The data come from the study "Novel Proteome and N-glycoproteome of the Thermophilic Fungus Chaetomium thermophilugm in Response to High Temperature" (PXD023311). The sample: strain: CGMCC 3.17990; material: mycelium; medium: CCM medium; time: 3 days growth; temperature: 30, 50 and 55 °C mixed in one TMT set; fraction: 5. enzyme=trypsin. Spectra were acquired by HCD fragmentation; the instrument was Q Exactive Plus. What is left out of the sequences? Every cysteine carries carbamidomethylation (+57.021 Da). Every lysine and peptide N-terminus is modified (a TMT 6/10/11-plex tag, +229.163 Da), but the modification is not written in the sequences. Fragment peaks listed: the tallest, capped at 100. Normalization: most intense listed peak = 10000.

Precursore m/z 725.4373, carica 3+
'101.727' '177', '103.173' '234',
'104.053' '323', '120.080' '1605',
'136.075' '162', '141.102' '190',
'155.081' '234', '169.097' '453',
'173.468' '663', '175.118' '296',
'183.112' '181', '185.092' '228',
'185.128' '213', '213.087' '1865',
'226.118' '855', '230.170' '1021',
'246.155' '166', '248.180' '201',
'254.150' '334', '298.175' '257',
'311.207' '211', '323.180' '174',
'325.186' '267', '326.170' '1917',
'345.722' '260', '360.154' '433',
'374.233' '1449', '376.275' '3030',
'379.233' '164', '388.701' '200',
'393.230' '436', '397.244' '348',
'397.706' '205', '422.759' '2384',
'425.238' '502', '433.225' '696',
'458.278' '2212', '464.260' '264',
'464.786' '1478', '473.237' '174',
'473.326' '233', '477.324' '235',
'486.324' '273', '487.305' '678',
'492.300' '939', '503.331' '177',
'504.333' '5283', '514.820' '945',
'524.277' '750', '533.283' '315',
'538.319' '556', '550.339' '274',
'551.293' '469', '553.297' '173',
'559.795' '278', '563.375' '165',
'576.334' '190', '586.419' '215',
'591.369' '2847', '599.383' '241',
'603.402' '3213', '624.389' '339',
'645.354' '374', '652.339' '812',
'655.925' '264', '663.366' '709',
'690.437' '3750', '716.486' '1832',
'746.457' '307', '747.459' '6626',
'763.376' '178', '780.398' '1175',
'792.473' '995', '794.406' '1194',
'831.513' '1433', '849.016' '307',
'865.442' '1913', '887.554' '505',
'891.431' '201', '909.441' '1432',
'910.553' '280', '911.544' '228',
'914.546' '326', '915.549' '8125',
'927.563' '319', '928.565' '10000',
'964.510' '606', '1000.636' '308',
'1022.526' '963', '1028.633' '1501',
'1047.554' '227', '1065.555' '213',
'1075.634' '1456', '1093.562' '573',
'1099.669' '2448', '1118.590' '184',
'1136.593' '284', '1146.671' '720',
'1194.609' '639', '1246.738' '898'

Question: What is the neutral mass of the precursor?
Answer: 2173.290 Da [(m/z − 1.00728) × 3].

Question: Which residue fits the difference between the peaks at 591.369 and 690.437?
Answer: That is a gap of 99.068, so it matches valine (V) (residue mass 99.068).

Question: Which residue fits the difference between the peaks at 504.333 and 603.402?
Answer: The separation is 99.069, consistent with valine (V) at residue mass 99.068.

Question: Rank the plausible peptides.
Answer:
#1 YVVVGPAIAFPDLVQK (prob. 99%)

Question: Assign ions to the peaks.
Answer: 120.080 -> F immonium, 136.075 -> Y immonium, 141.102 -> int. PA-CO, 155.081 -> int. GP, 169.097 -> int. PA, 185.092 -> int. PD-CO, 185.128 -> int. AI, 213.087 -> int. PD, 226.118 -> int. GPA, 230.170 -> whole tag, 254.150 -> int. VGP, 325.186 -> int. VGPA, 326.170 -> int. PDL, 360.154 -> int. FPD, 376.275 -> y1, 393.230 -> b1, 425.238 -> int. PDLV, 464.786 -> y6++, 473.237 -> int. FPDL, 486.324 -> y2-H2O, 487.305 -> y2-NH3, 492.300 -> b2, 504.333 -> y2, 538.319 -> y7++, 553.297 -> int. PDLVQ, 563.375 -> a3, 591.369 -> b3, 603.402 -> y3, 690.437 -> b4, 716.486 -> y4, 747.459 -> b5, 792.473 -> y13++, 831.513 -> y5, 887.554 -> a7, 910.553 -> y6-H2O, 911.544 -> y6-NH3, 915.549 -> b7, 928.565 -> y6, 1000.636 -> a8, 1028.633 -> b8, 1075.634 -> y7, 1099.669 -> b9, 1146.671 -> y8, 1246.738 -> b10